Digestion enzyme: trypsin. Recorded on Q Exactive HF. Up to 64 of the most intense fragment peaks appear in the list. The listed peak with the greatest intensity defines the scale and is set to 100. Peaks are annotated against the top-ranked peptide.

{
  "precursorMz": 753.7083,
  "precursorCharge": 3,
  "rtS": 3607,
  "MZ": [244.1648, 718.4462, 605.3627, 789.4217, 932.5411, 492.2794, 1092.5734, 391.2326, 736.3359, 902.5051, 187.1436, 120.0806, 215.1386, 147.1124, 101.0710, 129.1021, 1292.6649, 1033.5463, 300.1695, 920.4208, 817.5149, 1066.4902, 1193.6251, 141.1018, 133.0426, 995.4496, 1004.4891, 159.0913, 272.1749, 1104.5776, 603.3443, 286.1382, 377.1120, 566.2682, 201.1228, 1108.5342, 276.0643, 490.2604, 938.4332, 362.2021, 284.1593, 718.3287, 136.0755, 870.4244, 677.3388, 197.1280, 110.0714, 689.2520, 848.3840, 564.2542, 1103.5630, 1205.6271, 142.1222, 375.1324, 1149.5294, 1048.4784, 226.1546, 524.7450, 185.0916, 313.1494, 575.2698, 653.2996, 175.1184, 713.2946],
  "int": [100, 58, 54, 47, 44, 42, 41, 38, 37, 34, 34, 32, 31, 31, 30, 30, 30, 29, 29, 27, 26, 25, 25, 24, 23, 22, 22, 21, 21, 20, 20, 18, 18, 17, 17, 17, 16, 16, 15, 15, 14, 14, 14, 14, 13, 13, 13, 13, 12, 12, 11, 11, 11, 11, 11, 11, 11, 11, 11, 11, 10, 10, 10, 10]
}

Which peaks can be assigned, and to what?
y1 +K (147.1124), y2 +P (244.1648), y3 +F (391.2326), y4 +T (492.2794), y5 +L (605.3627), y6 +I (718.4462), y7 +V (817.5149), y8 +D (932.5411), y9 +C[Carbamidomethyl] (1092.5734), y10 +T (1193.6251), b2 +LW (300.1695), b4 +EH (566.2682), b5 +S (653.2996), b8 +TPS (938.4332), b9 +Q (1066.4902), y1-H2O (129.1021), y2-H2O (226.1546), b6-H2O (736.3359), b8-H2O (920.4208), b9-H2O (1048.4784), b9-H2O++ (524.7450), b10-H2O (1149.5294), b10-H2O++ (575.2698), b12-NH3++ (713.2946), a2 (272.1749), int. PS (185.0916), int. LT-CO (187.1436), int. LT-H2O (197.1280), int. LT (215.1386), int. C[Carbamidomethyl]D (276.0643), int. STP (286.1382), int. PSQ (313.1494), int. C[Carbamidomethyl]DV (375.1324), int. TC[Carbamidomethyl]D (377.1120), int. PSQTC[Carbamidomethyl]D (689.2520), Imm-Q (101.0710), Imm-H (110.0714), Imm-F (120.0806), Imm-C(cam) (133.0426), Imm-W (159.0913)

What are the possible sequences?
1. LWEHSTPSQTC[Carbamidomethyl]DVILTFPK [high, 99%]